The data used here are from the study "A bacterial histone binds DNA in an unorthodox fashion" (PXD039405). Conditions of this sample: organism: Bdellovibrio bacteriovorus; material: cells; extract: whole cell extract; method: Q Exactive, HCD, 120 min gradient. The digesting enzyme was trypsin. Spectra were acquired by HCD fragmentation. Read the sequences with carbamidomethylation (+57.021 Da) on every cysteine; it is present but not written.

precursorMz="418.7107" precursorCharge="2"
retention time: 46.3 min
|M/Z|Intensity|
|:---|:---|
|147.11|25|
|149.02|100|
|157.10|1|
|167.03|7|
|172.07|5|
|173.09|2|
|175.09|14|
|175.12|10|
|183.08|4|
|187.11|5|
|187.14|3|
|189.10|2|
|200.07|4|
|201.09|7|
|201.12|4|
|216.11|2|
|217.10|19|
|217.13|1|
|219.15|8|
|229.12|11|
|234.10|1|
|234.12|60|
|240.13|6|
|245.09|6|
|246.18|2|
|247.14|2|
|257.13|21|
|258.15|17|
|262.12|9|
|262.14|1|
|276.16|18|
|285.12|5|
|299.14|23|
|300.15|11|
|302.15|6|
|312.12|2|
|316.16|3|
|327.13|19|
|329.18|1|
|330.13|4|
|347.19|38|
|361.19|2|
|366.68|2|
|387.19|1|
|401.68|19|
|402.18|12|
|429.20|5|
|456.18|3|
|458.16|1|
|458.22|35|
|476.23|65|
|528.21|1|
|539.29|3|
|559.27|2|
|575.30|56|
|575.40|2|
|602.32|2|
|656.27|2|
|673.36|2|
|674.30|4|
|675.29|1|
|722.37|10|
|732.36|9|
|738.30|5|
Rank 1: NFVEAEK - high, 99%
Modified residues: none; Calculated mass: 835.4076 Da; Backbone bonds with an ion: 6 of 6; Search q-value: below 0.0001; Protein match: Serine/threonine protein phosphatase (B9G79_06100, A0A1Z3N6S9); Protein positions: 223-229; Protein's organism: Bdellovibrio bacteriovorus
Fragment annotation: {"147.11": "y1", "276.16": "y2", "347.19": "y3", "476.23": "y4", "575.30": "y5", "722.37": "y6", "262.12": "b2", "361.19": "b3", "258.15": "y2-H2O", "329.18": "y3-H2O", "458.22": "y4-H2O", "245.09": "b2-NH3", "234.12": "a2", "173.09": "int. EA-CO", "183.08": "int. EA-H2O", "201.09": "int. EA", "201.12": "int. VE-CO", "219.15": "int. FV-CO", "229.12": "int. VE", "247.14": "int. FV", "312.12": "int. EAE-H2O", "330.13": "int. EAE", "429.20": "int. VEAE"}